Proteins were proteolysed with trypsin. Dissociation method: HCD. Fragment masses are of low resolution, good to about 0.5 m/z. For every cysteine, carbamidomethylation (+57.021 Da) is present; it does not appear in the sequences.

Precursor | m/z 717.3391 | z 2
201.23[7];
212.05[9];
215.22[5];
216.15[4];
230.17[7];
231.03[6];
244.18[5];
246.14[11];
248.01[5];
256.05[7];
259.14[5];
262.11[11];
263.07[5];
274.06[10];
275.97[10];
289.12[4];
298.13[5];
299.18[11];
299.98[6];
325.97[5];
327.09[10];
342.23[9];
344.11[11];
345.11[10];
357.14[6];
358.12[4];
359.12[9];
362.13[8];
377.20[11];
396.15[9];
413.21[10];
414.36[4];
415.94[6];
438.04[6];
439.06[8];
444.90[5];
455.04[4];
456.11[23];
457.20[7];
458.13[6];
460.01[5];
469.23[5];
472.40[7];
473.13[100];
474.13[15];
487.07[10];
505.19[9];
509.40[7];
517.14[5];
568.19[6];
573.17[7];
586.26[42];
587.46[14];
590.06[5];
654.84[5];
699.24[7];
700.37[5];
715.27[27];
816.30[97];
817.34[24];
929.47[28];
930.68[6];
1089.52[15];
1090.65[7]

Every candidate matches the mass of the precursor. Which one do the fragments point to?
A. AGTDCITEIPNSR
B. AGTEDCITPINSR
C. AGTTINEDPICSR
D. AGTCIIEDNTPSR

A: AGTDCITEIPNSR. b and y ions matched: 11 for A, 6 for B, 3 for C and 5 for D.

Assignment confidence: 99%
Explained peaks: 212.05 b3-18; 230.17 b3; 244.18 y2-18; 262.11 y2; 327.09 b4-18; 345.11 b4; 359.12 y3-17; 456.11 y4-17 or y8-18^2+; 473.13 y4; 474.13 y4 M+1; 487.07 b5-18; 505.19 b5; 568.19 y5-18; 586.26 y5; 715.27 y6; 816.30 y7; 817.34 y7 M+1; 929.47 y8; 1089.52 y9; 1090.65 y9 M+1